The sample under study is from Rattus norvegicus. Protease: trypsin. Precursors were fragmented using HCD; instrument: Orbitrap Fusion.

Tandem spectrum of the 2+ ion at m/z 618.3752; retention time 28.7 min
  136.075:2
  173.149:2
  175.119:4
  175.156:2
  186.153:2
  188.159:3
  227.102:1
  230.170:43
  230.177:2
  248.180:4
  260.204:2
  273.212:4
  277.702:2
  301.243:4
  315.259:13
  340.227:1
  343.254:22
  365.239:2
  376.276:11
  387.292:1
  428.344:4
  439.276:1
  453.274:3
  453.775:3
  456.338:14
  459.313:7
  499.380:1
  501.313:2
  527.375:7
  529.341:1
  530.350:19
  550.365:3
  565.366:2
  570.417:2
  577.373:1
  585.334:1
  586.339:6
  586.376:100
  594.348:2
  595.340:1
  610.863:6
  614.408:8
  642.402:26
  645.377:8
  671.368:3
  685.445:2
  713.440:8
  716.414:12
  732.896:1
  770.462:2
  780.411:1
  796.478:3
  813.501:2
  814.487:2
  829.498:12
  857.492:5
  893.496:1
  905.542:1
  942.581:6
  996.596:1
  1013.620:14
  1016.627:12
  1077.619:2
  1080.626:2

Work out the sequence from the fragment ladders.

The neutral mass is 1234.736 Da for the 2+ precursor at m/z 618.3752.

y ions in order from the C-terminus, measured from water plus a proton (19.018):
y1 376.276: +357.258 = K(+229.16)
y3 594.348: +218.072 = a mass that would fit A + M(+15.99), or M + S
y? 780.411: +186.063 = a mass that would fit W, or A + D, or E + G
y? 893.496: +113.085 = L/I
Subtracting the last y ion from MH+: 342.25 = L/I with the terminal +229.16

With a proton (1.007) as the starting point, the b ladder from the N-terminus reads:
b1 343.254: +342.247 = L/I with the terminal +229.16
b2 456.338: +113.084 = L/I
b3 527.375: +71.037 = A
b4 642.402: +115.027 = D
b5 713.440: +71.038 = A
The last b ion falls 504.29 short of MH+ minus water, which corresponds to a mass that would fit K(+229.16) + M(+15.99)

Between the cleavages of b 713.440 and y 376.276, by the precursor mass: 147.03 = M(+15.99)

Answer: the peptide is [+229.1629]-LLADAM[+15.9949]K[+229.1629], with calculated mass 1234.736 Da. Note that the steps do not separate L from I.

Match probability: 0.98
Marked peaks: 376.276: y(1) +K[+229.1629], 594.348: y(3) +AM[+15.9949], 780.411: y(5) +AD, 893.496: y(6) +L, 343.254: b(1) +[+229.1629]-L, 456.338: b(2) +L, 527.375: b(3) +A, 642.402: b(4) +D, 713.440: b(5) +A, 459.313: y(2)-CH4SO, 530.350: y(3)-CH4SO, 645.377: y(4)-CH4SO, 716.414: y(5)-CH4SO, 829.498: y(6)-CH4SO, 796.478: b(6)-CH4SO, 315.259: a(1), 428.344: a(2), 499.380: a(3), 614.408: a(4), 685.445: a(5), 586.376: p-CH4SO(2+), 230.170: tag ion